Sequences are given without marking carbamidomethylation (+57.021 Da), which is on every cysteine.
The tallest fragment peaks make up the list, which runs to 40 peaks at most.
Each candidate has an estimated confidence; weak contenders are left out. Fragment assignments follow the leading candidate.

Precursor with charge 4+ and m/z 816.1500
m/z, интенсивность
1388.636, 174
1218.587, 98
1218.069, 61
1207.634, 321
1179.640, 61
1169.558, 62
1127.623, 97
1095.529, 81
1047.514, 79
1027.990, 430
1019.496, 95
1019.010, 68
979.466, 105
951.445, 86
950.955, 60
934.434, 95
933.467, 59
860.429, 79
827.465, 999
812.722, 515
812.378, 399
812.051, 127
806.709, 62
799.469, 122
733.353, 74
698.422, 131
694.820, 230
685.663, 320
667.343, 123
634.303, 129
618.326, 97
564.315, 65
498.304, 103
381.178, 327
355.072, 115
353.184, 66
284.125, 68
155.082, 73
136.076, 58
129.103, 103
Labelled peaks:
- y5, 618.326
- y6, 733.353
- y8, 933.467
- y12, 1388.636
- y12^2+, 694.820
- y17^2+, 950.955
- y17^3+, 634.303
- y18^2+, 979.466
- y19^2+, 1027.990
- y19^3+, 685.663
- y22^2+, 1169.558
- y23^2+, 1218.069
- y23^3+, 812.378
- b4, 498.304
- b6, 698.422
- b7, 827.465
- b11, 1207.634
- y1-H2O, 129.103
- a7, 799.469
- a11, 1179.640
- int PG, 155.082
- int PGE, 284.125
- int EPPG, 381.178
Top hit: RLLDSLEPPGEPGPSTNIPENDTVDGREEK, probability 0.90
Mods: none
Chemical formula: C137H221N39O53
Monoisotopic mass: 3260.5797 Da
Precursor error: -2.7 ppm
Intensity explained: 70%
Backbone bonds with an ion: 11 of 29
From protein: Protein TFG (TFG, Q92734)
Organism: Homo sapiens
Measured neutral mass: 3260.571 Da
Stretches of unproven order: R1-D4, S5-L6, P9-E11, P14-I18, P19-D22, T23-V24, G26-K30

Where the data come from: Taxon: Homo sapiens. Ions fragmented via HCD.